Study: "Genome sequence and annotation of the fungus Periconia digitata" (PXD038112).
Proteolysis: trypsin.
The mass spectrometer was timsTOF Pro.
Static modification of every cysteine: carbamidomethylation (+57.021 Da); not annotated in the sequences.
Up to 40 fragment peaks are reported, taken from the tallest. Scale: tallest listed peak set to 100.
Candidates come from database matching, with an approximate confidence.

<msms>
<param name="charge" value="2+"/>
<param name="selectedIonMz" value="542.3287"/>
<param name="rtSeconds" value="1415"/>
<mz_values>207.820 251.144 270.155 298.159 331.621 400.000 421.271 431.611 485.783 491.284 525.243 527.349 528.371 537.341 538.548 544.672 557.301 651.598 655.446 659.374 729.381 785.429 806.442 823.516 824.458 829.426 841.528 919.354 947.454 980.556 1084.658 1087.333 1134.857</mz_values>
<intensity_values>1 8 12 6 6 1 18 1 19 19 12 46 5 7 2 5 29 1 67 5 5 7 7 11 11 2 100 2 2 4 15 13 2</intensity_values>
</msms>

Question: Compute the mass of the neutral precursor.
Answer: 1082.643 Da = 2 × (m/z − 1.00728).

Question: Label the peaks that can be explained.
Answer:
y7	841.528
y6	655.446
y5	527.349
b4	557.301
y8++	485.783
y7++	421.271
b4-H2O++	270.155
b7	824.458
b7-H2O	806.442

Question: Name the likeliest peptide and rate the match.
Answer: {"LEWKPVALK": "99%"}

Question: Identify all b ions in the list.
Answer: b4 and b7.

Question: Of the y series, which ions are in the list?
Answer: y5, y6, y7 and y8.